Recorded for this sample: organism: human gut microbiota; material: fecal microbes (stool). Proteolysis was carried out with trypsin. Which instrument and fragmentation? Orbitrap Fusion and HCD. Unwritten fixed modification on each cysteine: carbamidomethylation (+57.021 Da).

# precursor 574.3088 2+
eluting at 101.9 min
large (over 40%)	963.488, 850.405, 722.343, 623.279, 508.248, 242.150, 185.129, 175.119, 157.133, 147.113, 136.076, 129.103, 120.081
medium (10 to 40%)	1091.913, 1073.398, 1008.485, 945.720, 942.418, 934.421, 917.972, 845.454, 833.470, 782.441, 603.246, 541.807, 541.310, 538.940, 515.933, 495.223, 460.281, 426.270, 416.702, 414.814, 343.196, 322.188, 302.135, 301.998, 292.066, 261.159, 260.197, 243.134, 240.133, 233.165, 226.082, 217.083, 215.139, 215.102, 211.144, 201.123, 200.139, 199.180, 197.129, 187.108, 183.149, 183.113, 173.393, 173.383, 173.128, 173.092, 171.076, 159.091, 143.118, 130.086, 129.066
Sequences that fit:
1. ALLQVDGEFR	99%
PTMs: none; Theoretical neutral mass: 1146.6033 Da; Share of listed intensity explained: 38%; Backbone bonds with an ion: 7 of 9; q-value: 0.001; Neutral mass: 1146.603 Da
Fragment ions: 175.119 = y_1, 322.188 = y_2, 508.248 = y_4, 623.279 = y_5, 722.343 = y_6, 850.405 = y_7, 963.488 = y_8, 185.129 = b_2, 426.270 = b_4, 416.702 = y_7-H2O^2, 157.133 = a_2, 120.081 = imm F